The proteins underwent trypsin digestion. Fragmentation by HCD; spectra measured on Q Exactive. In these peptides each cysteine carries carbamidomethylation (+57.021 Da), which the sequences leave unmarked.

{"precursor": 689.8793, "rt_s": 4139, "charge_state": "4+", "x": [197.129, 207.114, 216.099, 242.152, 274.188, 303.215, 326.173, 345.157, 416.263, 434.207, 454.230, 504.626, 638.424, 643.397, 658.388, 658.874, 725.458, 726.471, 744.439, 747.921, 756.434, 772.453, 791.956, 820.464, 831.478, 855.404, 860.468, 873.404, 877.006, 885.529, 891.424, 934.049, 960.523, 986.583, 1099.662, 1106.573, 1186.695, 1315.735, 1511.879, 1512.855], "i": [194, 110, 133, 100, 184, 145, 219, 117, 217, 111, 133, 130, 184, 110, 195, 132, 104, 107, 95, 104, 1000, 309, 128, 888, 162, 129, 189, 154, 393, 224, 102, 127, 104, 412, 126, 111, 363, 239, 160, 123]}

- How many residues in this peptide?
  Length: 27 residues.

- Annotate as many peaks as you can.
  y2 at 303.215; y6 at 772.453; y7 at 885.529; y8 at 986.583; y9 at 1099.662; y10 at 1186.695; y11 at 1315.735; y13²⁺ at 756.434; y13³⁺ at 504.626; y14²⁺ at 791.956; y15²⁺ at 820.464; y16²⁺ at 877.006; b3 at 216.099; b5 at 434.207; b10 at 891.424; y13-NH3²⁺ at 747.921; b4-H2O at 345.157; internal PV at 197.129; internal AVA at 242.152; internal PVE at 326.173

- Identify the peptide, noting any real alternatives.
    GASFAVADATLLGAPVESLTLNQQVRK	99%

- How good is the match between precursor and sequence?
  Calc. m/z 689.8790, error +0.5 ppm.

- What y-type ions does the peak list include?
  y2, y6, y7, y8, y9, y10, y11, y13, y14, y15 and y16.

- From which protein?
  Inactive GDSL esterase/lipase-like protein 23 (GLL23, Q8W4H8, Arabidopsis thaliana), residues 109 to 135 (other genes whose proteins hold it: 2).